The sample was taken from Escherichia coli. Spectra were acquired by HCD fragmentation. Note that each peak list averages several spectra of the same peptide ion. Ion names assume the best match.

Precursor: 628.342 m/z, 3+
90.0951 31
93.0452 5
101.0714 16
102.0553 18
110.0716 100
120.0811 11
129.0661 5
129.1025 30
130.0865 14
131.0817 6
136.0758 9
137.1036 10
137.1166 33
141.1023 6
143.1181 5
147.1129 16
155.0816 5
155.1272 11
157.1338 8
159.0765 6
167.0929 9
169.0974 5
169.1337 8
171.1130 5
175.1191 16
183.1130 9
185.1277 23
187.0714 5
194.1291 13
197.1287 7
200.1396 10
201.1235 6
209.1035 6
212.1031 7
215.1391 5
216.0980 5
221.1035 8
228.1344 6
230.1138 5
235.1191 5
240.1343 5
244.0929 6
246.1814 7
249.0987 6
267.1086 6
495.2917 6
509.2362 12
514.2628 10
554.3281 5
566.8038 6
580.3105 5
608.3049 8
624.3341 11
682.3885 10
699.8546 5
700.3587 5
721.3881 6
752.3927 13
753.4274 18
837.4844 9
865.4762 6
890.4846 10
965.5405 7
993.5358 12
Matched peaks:
101.0714 → imm Q
102.0553 → imm E
110.0716 → imm H
185.1277 → y_1
495.2917 → b_4
554.3281 → y_5
624.3341 → b_5
682.3885 → y_6
752.3927 → b_6
753.4274 → y_7
837.4844 → a_7
865.4762 → b_7
890.4846 → y_8
965.5405 → a_8
993.5358 → b_8
Candidate sequences:
- R(+10.01)LSQEQLQHAQQVAAR(+10.01): 99%
Calculated mass: 1882.0036 Da; Bonds covered: 9 of 15; Source protein: Sensory histidine kinase/phosphatase NtrB (glnL, P0AFB5); Location: 116-131; Organism: Escherichia coli